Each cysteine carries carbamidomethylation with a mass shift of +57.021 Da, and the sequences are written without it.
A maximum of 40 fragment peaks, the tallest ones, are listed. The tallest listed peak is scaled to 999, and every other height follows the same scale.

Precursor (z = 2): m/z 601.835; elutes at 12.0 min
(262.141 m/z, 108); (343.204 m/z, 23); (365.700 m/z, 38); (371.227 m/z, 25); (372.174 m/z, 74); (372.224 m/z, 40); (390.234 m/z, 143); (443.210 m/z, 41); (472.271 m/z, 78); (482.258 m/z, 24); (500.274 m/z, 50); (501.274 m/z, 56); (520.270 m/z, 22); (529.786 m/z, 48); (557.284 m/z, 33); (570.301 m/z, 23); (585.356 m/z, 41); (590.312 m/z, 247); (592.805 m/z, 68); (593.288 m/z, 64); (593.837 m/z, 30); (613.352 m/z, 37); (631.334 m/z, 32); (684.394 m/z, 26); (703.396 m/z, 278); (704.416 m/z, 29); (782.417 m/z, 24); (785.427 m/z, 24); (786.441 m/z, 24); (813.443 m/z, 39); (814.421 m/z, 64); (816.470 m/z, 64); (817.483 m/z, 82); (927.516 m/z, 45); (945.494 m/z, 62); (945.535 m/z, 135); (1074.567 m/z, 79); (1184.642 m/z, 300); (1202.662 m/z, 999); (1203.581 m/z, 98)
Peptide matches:
1. KEEIIAEKDK	0.99
Mods: none
Theoretical neutral mass: 1201.6554 Da
Cleavages seen: 8 of 9
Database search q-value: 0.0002
Measured neutral mass: 1201.655 Da
Order taken from the database: D9-K10
Matched peaks:
- 1202.662: parent
- 703.396: y6
- 590.312: y5
- 390.234: y3
- 945.535: y8
- 262.141: y2
- 1074.567: y9
- 372.174: internal-EEI
- 816.470: y7
- 501.274: y4-H2O
- 500.274: b4
- 927.516: y8-H2O
- 585.356: a5
- 372.224: y3-H2O
- 813.443: b7
- 613.352: b5
- 684.394: b6
- 482.258: b4-H2O
- 343.204: y6-H2O 2+
- 520.270: b9-NH3 2+

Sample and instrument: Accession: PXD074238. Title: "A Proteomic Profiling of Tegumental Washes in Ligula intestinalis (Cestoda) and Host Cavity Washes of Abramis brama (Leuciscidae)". Conditions of this sample: extract: PBS wash with protease inhibitors. Digestion was done with trypsin. Spectra from timsTOF Pro.